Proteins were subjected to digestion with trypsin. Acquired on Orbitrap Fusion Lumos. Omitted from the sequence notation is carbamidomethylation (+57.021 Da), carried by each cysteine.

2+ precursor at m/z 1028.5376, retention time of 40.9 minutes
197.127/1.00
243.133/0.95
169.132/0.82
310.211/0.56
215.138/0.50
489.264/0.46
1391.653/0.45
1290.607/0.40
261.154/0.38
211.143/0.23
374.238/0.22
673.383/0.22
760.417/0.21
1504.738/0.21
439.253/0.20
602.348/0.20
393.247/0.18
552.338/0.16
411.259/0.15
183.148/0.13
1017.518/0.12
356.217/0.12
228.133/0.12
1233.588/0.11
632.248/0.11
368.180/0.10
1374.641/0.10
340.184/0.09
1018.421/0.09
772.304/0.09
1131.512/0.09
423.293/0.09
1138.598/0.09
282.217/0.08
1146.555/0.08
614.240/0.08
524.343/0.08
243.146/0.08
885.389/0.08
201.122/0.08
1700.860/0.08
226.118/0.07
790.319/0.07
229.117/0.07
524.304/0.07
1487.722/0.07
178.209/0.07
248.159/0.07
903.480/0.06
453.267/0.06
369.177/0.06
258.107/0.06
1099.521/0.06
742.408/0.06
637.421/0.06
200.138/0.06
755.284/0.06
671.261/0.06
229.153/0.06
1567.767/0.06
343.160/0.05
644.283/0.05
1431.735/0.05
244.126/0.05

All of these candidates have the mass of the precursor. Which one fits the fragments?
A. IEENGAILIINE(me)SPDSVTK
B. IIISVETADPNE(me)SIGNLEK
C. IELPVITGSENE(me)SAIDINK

IELPVITGSENE(me)SAIDINK, labeled C. Ion matches (b and y): 2 for A, 4 for B and 18 for C.

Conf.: fairly high
Ion assignments:
ion	m/z
internal-PV-CO	169.132
internal-LP-CO	183.148
internal-PV	197.127
internal-IN-CO	200.138
internal-ID-CO	201.122
internal-LP	211.143
a(2)+	215.138
internal-IN	228.133
internal-ID	229.117
b(2)+	243.133
y(2)-NH3+	244.126
internal-NE(me)	258.107
y(2)+	261.154
internal-LPV	310.211
internal-ELP	340.184
internal-DIN	343.160
b(3)+	356.217
y(3)+	374.238
internal-PVIT	411.259
internal-LPVI	423.293
internal-ELPV	439.253
b(4)+	453.267
y(4)+	489.264
a(5)+	524.343
b(5)+	552.338
y(5)+	602.348
y(6)+	673.383
y(7)-H2O+	742.408
y(7)+	760.417
y(8)+	903.480
y(9)+	1017.518
y(10)+	1146.555
y(11)+	1233.588
y(12)+	1290.607
y(13)-NH3+	1374.641
y(13)+	1391.653
y(14)-NH3+	1487.722
y(14)+	1504.738
y(16)+	1700.860